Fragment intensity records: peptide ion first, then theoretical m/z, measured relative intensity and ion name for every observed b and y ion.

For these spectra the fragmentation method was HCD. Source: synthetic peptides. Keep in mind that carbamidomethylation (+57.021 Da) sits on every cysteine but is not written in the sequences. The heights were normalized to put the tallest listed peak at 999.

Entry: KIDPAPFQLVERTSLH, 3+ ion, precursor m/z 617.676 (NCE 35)
• 156.077/999 "y1"
• 229.124/27 "y4++"
• 242.186/51 "b2"
• 269.161/45 "y2"
• 311.682/23 "b6++"
• 356.193/9 "y3"
• 357.213/111 "b3"
• 421.230/13 "y7++"
• 457.241/14 "y4"
• 525.303/104 "b5"
• 541.801/13 "y9++"
• 613.342/37 "y5"
• 615.336/25 "y10++"
• 663.862/171 "y11++"
• 699.380/35 "y12++"
• 742.384/65 "y6"
• 747.907/89 "y13++"
• 748.417/60 "b13++"
• 769.424/47 "b7"
• 791.933/24 "b14++"
• 805.420/41 "y14++"
• 841.453/107 "y7"
• 848.475/17 "b15++"
• 897.483/15 "b8"
• 954.537/87 "y8"
• 1082.595/38 "y9"
• 1229.664/16 "y10"
• 1326.716/43 "y11"

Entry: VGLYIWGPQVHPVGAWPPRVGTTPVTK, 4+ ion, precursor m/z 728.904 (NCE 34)
• 147.113/473 "y1"
• 157.097/179 "b2"
• 248.160/628 "y2"
• 270.181/762 "b3"
• 433.245/265 "b4"
• 444.282/171 "y4"
• 576.840/120 "y11++"
• 600.669/51 "y17+++"
• 704.383/57 "b19+++"
• 708.729/283 "y20+++"
• 727.736/576 "y21+++"
• 733.909/115 "y14++"
• 789.429/72 "b7"
• 789.762/446 "y22+++"
• 790.095/999 "b22+++"
• 831.970/659 "y16++"
• 900.499/254 "y17++"
• 1184.639/130 "b22++"

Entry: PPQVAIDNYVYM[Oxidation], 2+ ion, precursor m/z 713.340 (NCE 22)
• 166.053/327 "y1"
• 323.171/19 "b3"
• 329.117/999 "y2"
• 422.240/56 "b4"
• 428.185/70 "y3"
• 493.277/40 "b5"
• 591.248/16 "y4"
• 606.361/83 "b6"
• 721.388/40 "b7"
• 820.318/16 "y6"
• 835.431/70 "b8"
• 933.402/5 "y7"
• 998.494/186 "b9"
• 1004.439/5 "y8"
• 1097.563/688 "b10"
• 1260.626/173 "b11"

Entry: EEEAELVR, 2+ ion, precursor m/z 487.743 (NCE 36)
• 175.119/688 "y1"
• 259.092/127 "b2"
• 274.187/459 "y2"
• 387.271/855 "y3"
• 388.135/7 "b3"
• 516.314/772 "y4"
• 587.351/999 "y5"
• 716.394/751 "y6"
• 845.436/86 "y7"

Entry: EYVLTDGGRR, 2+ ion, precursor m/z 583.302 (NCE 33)
• 175.119/612 "y1"
• 280.649/35 "y5++"
• 293.113/999 "b2"
• 331.172/138 "y6++"
• 387.714/267 "y7++"
• 392.182/458 "b3"
• 437.249/288 "y8++"
• 445.263/731 "y4"
• 505.266/81 "b4"
• 518.780/677 "y9++"
• 560.290/134 "y5"
• 661.338/248 "y6"
• 721.340/48 "b6"
• 774.422/290 "y7"
• 873.490/76 "y8"
• 991.484/198 "b9"

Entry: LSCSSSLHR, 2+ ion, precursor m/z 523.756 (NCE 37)
• 175.119/303 "y1"
• 201.123/146 "b2"
• 256.651/12 "y4++"
• 300.167/9 "y5++"
• 312.178/159 "y2"
• 343.683/28 "y6++"
• 423.698/244 "y7++"
• 425.262/92 "y3"
• 467.214/171 "y8++"
• 512.294/218 "y4"
• 599.326/540 "y5"
• 686.358/999 "y6"
• 846.389/623 "y7"
• 933.421/568 "y8"

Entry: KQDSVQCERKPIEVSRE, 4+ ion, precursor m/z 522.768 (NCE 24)
• 148.060/45 "y1"
• 245.635/17 "y4++"
• 257.161/35 "b2"
• 343.677/41 "b6++"
• 371.884/51 "y9+++"
• 372.188/24 "b3"
• 391.194/92 "y3"
• 414.898/15 "y10+++"
• 415.224/122 "y7++"
• 459.220/59 "b4"
• 490.262/213 "y4"
• 490.589/130 "b12+++"
• 510.928/70 "y12+++"
• 533.603/135 "b13+++"
• 557.322/27 "y9++"
• 558.288/139 "b5"
• 566.264/24 "b9++"
• 566.626/46 "b14+++"
• 572.961/118 "y14+++"
• 611.304/413 "y15+++"
• 619.305/252 "y5"
• 621.844/44 "y10++"
• 630.312/104 "b10++"
• 653.990/999 "y16+++"
• 686.347/36 "b6"
• 701.859/167 "y11++"
• 732.389/25 "y6"
• 735.380/24 "b12++"
• 765.888/68 "y12++"
• 829.441/27 "y7"